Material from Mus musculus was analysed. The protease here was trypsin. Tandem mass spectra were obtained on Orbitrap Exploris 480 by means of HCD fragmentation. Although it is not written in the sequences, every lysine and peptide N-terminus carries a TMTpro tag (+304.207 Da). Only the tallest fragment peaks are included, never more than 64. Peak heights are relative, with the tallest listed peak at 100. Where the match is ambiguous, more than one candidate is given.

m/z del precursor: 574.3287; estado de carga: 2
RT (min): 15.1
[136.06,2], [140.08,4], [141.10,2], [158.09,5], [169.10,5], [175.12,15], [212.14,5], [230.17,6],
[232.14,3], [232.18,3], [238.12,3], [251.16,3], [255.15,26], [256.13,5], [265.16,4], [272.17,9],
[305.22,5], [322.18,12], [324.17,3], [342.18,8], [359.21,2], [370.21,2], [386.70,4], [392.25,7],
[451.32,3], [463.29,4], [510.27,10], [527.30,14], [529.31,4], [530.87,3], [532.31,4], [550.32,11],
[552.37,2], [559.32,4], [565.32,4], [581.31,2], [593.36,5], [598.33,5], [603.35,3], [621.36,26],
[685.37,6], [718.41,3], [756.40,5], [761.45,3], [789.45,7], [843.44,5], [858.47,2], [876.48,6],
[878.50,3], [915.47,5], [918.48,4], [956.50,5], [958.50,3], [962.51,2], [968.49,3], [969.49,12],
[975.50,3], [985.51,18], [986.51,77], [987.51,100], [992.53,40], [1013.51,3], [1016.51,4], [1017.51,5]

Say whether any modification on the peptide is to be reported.
No, none to report.

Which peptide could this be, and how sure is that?
SASAPASPR (99%)

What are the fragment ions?
158.09 y1-NH3, 175.12 y1, 238.12 internal SAP-H2O, 255.15 y2-NH3, 256.13 internal SAP, 272.17 y2, 305.22 tag ion, 342.18 y3-NH3, 359.21 y3, 392.25 b1, 463.29 b2, 510.27 y5-NH3, 527.30 y5, 532.31 b3-H2O, 550.32 b3, 565.32 p-H2O++, 581.31 y6-NH3, 593.36 a4, 598.33 y6, 603.35 b4-H2O, 621.36 b4, 685.37 y7, 718.41 b5, 756.40 y8, 761.45 a6, 789.45 b6, 858.47 b7-H2O, 876.48 b7

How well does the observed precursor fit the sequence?
The calculated m/z is 574.3232, so the error is +9.6 ppm.

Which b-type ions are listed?
b1, b2, b3, b4, b5, b6 and b7.

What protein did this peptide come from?
Catenin delta-2 (Ctnnd2, O35927), residues 1092 to 1100.